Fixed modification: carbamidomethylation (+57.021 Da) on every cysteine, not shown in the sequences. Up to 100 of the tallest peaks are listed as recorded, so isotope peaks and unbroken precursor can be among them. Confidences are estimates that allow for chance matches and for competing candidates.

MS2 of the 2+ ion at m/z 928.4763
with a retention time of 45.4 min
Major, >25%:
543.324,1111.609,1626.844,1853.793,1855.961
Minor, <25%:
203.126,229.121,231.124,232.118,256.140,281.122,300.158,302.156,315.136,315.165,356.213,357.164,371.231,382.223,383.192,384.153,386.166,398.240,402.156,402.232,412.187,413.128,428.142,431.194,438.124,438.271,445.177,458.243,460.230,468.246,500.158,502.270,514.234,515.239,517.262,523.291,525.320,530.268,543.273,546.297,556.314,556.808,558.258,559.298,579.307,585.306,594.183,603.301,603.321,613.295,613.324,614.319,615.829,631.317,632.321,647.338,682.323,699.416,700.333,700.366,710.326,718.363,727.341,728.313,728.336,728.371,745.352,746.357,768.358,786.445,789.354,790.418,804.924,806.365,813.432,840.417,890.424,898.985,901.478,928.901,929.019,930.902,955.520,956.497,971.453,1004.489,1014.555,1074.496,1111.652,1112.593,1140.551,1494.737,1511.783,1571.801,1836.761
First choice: VMLGETNPIDSK(fo)PGTIR
Match confidence: 60%
Could also be: VMLGETNPIDS(fo)KPGTIR, probability 30%
Peaks accounted for (best match):
  431.19 int(MLGE)
  502.27 a5+
  525.32 y5-H2O+
  530.27 b5+
  543.32 y5+
  556.31 y10++
  613.30 b6-H2O+
  613.32 y11++
  631.32 b6+
  699.42 y6+
  727.34 b7-H2O+
  728.31 b7-NH3+
  728.37 y13++
  745.35 b7+
  786.45 y7+
  804.92 y15-NH3++
  813.43 y15++
  901.48 y8+
  1014.56 y9+
  1111.61 y10+
  1494.74 y14-H2O+
  1855.96 precursor+

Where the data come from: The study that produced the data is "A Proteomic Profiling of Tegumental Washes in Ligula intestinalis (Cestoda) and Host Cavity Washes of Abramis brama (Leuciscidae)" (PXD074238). The sample: extract: PBS wash with protease inhibitors. Enzymatic digestion was performed using trypsin. The measurements were made on timsTOF Pro.